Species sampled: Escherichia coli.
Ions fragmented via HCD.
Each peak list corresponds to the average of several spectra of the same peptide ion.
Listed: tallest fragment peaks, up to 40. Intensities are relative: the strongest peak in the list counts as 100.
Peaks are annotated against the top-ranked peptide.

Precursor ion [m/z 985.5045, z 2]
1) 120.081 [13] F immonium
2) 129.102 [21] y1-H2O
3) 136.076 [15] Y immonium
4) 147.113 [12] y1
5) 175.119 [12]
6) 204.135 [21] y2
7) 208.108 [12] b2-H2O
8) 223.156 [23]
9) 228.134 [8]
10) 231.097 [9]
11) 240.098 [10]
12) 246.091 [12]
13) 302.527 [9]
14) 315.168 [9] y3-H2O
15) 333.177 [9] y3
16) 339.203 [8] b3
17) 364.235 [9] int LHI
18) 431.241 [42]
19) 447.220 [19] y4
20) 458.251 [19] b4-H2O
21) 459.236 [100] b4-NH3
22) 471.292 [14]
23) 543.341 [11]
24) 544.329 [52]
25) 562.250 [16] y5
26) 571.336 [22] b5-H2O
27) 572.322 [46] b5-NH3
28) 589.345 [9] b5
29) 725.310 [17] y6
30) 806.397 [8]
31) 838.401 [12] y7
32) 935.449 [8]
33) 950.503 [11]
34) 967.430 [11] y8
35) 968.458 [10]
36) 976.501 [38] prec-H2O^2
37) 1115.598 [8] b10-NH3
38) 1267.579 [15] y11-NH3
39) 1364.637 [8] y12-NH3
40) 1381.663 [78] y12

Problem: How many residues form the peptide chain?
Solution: It contains 17 residues.

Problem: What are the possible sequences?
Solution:
1. QPLHIPFAVELYDNEGK | 0.99

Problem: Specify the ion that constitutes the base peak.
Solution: m/z 459.236 is b4-NH3: the first 4 residues (QPLH), charge 1+ after loss of ammonia.

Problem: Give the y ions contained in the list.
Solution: y1, y2, y3, y4, y5, y6, y7, y8 and y12.

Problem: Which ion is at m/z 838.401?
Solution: For m/z 838.401, the assignment is y7: the last 7 residues (LYDNEGK), charge 1+.

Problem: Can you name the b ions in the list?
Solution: b3 and b5.